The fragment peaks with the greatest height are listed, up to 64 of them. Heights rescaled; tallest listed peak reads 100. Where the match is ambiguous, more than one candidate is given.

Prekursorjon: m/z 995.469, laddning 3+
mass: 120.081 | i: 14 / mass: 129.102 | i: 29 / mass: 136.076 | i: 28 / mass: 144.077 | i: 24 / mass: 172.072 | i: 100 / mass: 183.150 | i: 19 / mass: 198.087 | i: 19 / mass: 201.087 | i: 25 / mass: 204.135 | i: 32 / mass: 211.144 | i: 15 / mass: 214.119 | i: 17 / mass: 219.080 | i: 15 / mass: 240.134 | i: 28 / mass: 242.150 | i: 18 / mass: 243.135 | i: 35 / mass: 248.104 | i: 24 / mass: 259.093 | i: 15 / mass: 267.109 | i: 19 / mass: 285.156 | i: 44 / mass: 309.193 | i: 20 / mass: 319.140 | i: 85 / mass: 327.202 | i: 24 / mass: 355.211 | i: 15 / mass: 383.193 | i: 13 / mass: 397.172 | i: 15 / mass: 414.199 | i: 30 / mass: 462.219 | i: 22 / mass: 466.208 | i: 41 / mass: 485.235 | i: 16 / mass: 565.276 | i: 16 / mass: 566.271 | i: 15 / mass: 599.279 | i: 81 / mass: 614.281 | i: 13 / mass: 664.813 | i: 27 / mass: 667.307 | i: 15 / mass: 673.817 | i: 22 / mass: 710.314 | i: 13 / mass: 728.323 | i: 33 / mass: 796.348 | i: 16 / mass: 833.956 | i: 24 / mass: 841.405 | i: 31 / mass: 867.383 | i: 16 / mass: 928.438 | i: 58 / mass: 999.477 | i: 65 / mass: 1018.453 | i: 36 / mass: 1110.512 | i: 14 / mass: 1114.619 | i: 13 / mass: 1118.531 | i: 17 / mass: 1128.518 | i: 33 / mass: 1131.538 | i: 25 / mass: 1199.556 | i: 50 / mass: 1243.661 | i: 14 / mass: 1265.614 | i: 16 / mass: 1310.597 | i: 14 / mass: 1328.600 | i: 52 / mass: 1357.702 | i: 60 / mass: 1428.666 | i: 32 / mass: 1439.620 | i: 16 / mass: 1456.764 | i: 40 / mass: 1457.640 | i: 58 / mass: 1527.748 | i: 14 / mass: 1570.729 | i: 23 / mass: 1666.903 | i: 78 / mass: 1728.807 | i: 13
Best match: QVEQEKC(+57.02)EIQAALEEAEASLEHEEGK
Reliability: about even
Competing matches: QVEQEKC(+57.02)ELQAALEEAEASLEHEEGK, about even
Mass alone cannot separate the I and L versions.
Fragment ions (first sequence):
129.102  y1-H2O
204.135  y2
462.219  y4
485.235  b4
599.279  y5
614.281  b5
710.314  y6-H2O
728.323  y6
841.405  y7
928.438  y8
999.477  y9
1110.512  y10-H2O
1128.518  y10
1199.556  y11
1310.597  y12-H2O
1328.600  y12
1428.666  y25^2
1439.620  y13-H2O
1457.640  y13
1527.748  b13
1570.729  y14

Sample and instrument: Taxonomy: Homo sapiens. Sample conditions: clinical group: histologically normal; time: fetal; material: heart; extract: basic reversed-phase peptide fractionation; method: basic reversed-phase fractionation, LTQ Orbitrap Elite; fraction: 10. The digesting enzyme was trypsin. The data were collected using HCD fragmentation.